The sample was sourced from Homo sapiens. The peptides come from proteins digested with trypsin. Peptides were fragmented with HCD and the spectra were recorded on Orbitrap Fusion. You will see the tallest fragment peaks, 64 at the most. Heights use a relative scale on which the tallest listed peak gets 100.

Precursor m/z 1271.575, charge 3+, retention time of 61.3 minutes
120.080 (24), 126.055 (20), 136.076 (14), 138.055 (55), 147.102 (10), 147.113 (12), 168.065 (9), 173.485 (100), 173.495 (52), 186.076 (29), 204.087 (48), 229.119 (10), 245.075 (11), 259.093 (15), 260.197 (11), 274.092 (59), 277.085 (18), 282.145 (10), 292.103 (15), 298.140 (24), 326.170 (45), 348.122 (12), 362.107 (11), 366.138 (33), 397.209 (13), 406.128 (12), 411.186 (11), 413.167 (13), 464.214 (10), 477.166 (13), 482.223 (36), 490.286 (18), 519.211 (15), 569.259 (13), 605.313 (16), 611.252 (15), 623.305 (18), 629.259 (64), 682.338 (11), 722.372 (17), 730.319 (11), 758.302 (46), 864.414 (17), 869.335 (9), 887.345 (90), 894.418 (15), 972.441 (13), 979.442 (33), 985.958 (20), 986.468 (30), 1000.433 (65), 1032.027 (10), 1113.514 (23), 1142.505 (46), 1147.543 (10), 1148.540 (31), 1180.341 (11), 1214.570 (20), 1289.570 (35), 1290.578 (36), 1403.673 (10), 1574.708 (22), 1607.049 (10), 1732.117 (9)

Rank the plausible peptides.
1) (pyro)-QGLEAM(ox)EEILTSSEPLDPAEVGDLFYDC(cam)VDTEIK, probability 90%

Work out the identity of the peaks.
147.113: y1, 260.197: y2, 490.286: y4, 605.313: y5, 864.414: y7, 979.442: y8, 1142.505: y9, 1289.570: y10, 1574.708: y13, 985.958: y17^2, 1148.540: y20^2, 282.145: b3, 411.186: b4, 482.223: b5, 629.259: b6, 758.302: b7, 887.345: b8, 1000.433: b9, 1113.514: b10, 1214.570: b11, 464.214: b5-18, 611.252: b6-18, 869.335: b8-18, 972.441: a9, 229.119: int. LD, 259.093: int. EE, 277.085: int. M(ox)E, 298.140: int. PAE, 326.170: int. PLD, 348.122: int. EAM(ox), 397.209: int. LDPA, 406.128: int. M(ox)EE, 413.167: int. DPAE, 477.166: int. EAM(ox)E, 519.211: int. M(ox)EEI, 569.259: int. PAEVGD, 623.305: int. PLDPAE, 120.080: imm F, 136.076: imm Y, 986.468: y17^2 13C, 1290.578: y10 13C

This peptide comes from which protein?
Secernin-1 (SCRN1, Q12765), residues 378 to 411.